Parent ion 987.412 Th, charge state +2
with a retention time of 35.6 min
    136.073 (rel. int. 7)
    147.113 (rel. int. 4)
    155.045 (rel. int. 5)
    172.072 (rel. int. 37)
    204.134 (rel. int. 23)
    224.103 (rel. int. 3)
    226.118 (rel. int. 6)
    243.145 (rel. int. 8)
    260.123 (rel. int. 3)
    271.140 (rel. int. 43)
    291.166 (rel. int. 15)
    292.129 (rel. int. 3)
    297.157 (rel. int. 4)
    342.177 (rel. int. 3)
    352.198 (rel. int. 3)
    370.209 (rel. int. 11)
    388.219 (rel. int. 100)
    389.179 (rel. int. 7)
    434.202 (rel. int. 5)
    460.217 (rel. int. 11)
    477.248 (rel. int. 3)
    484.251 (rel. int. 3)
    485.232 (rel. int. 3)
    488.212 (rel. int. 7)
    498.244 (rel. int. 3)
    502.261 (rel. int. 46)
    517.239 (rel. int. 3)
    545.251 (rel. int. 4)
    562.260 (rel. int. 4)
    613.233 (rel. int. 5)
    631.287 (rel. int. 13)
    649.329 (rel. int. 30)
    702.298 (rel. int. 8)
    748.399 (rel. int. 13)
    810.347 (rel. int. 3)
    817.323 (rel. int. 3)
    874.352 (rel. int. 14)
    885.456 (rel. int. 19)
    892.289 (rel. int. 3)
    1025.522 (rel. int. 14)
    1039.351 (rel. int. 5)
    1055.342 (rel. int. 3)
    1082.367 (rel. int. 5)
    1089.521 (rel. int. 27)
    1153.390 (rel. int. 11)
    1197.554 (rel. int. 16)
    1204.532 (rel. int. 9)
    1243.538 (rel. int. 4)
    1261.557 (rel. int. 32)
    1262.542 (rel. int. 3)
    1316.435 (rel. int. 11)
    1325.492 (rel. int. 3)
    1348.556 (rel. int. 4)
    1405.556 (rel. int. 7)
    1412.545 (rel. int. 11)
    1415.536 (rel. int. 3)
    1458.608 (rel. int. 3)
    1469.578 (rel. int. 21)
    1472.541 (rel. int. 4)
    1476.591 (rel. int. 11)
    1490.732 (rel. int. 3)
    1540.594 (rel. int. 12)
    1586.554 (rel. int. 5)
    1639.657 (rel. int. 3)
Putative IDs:
* GNVYAGC[+47.9847]GDGM[+15.9949]HVFNPSGK	fairly confident
Molecular formula: C81H120N24O30S2 | Monoisotopic mass: 1972.8044 Da | Cleavages seen: 16 of 18 | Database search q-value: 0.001 | Protein: SMP-30/Gluconolactonase/LRE-like region domain-containing protein (SMACR_06848, A0A8S8ZPJ0) | Species: Sordaria macrospora | Residues the ladder does not order: G1-N2, G10-M11
Ion assignments:
    136.073 (rel. int. 7) "none"
    147.113 (rel. int. 4) "y1"
    155.045 (rel. int. 5) "b2-NH3"
    172.072 (rel. int. 37) "b2"
    204.134 (rel. int. 23) "y2"
    224.103 (rel. int. 3) "none"
    226.118 (rel. int. 6) "none"
    243.145 (rel. int. 8) "a3"
    260.123 (rel. int. 3) "none"
    271.140 (rel. int. 43) "b3"
    291.166 (rel. int. 15) "y3"
    292.129 (rel. int. 3) "int(YAG)"
    297.157 (rel. int. 4) "none"
    342.177 (rel. int. 3) "none"
    352.198 (rel. int. 3) "none"
    370.209 (rel. int. 11) "y4-H2O"
    388.219 (rel. int. 100) "y4"
    389.179 (rel. int. 7) "none"
    434.202 (rel. int. 5) "b4"
    460.217 (rel. int. 11) "none"
    477.248 (rel. int. 3) "none"
    484.251 (rel. int. 3) "y5-H2O"
    485.232 (rel. int. 3) "y5-NH3"
    488.212 (rel. int. 7) "b5-NH3"
    498.244 (rel. int. 3) "int(HVFN)"
    502.261 (rel. int. 46) "y5"
    517.239 (rel. int. 3) "none"
    545.251 (rel. int. 4) "y10^2"
    562.260 (rel. int. 4) "b6"
    613.233 (rel. int. 5) "none"
    631.287 (rel. int. 13) "y12^2"
    649.329 (rel. int. 30) "y6"
    702.298 (rel. int. 8) "none"
    748.399 (rel. int. 13) "y7"
    810.347 (rel. int. 3) "none"
    817.323 (rel. int. 3) "none"
    874.352 (rel. int. 14) "none"
    885.456 (rel. int. 19) "y8"
    892.289 (rel. int. 3) "none"
    1025.522 (rel. int. 14) "y10-CH4SO"
    1039.351 (rel. int. 5) "none"
    1055.342 (rel. int. 3) "none"
    1082.367 (rel. int. 5) "none"
    1089.521 (rel. int. 27) "y10"
    1153.390 (rel. int. 11) "none"
    1197.554 (rel. int. 16) "none"
    1204.532 (rel. int. 9) "y11"
    1243.538 (rel. int. 4) "y12-H2O"
    1261.557 (rel. int. 32) "y12"
    1262.542 (rel. int. 3) "none"
    1316.435 (rel. int. 11) "none"
    1325.492 (rel. int. 3) "b13"
    1348.556 (rel. int. 4) "y13-CH4SO"
    1405.556 (rel. int. 7) "none"
    1412.545 (rel. int. 11) "y13"
    1415.536 (rel. int. 3) "none"
    1458.608 (rel. int. 3) "none"
    1469.578 (rel. int. 21) "y14"
    1472.541 (rel. int. 4) "b14"
    1476.591 (rel. int. 11) "none"
    1490.732 (rel. int. 3) "none"
    1540.594 (rel. int. 12) "y15"
    1586.554 (rel. int. 5) "none"
    1639.657 (rel. int. 3) "none"

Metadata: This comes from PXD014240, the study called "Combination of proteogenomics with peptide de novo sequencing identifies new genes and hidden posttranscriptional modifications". Sample source (organism): Sordaria macrospora. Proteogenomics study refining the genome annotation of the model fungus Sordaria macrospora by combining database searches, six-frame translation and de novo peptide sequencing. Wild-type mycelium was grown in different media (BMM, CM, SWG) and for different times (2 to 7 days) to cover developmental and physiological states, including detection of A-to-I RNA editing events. The digestion used trypsin.